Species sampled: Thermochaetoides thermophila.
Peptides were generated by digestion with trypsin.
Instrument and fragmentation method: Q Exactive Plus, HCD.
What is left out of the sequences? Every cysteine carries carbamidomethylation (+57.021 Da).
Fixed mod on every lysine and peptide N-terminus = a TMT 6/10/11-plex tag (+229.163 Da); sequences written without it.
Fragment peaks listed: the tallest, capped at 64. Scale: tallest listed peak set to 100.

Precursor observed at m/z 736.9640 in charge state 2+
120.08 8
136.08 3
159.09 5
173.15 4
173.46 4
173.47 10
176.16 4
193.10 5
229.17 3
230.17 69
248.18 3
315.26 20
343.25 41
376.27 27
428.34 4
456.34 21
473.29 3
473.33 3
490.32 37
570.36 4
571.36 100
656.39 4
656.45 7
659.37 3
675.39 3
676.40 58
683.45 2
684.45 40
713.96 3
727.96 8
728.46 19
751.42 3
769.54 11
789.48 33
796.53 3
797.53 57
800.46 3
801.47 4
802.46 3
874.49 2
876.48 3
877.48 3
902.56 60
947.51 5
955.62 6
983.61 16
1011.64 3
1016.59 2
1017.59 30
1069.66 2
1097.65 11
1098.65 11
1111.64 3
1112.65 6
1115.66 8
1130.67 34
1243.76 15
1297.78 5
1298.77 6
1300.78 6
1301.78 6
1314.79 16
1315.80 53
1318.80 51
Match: LLDLLWNK
P(correct): 0.99
PTMs: only the fixed ones; Mass error: -2.3 ppm; Protein: COP9 signalosome complex subunit 5 (CTHT_0026970, G0S6V1); Species: Chaetomium thermophilum; Stretches of unproven order: none
Ions assigned:
159.09,immonium W
230.17,tag ion
315.26,a1
343.25,b1
376.27,y1
428.34,a2
456.34,b2
473.29,y2-17
490.32,y2
571.36,b3
656.45,a4
659.37,y3-17
676.40,y3
684.45,b4
727.96,parent-18(2+)
728.46,parent-17(2+)
769.54,a5
789.48,y4
797.53,b5
902.56,y5
955.62,a6
983.61,b6
1017.59,y6
1069.66,a7
1097.65,b7
1130.67,y7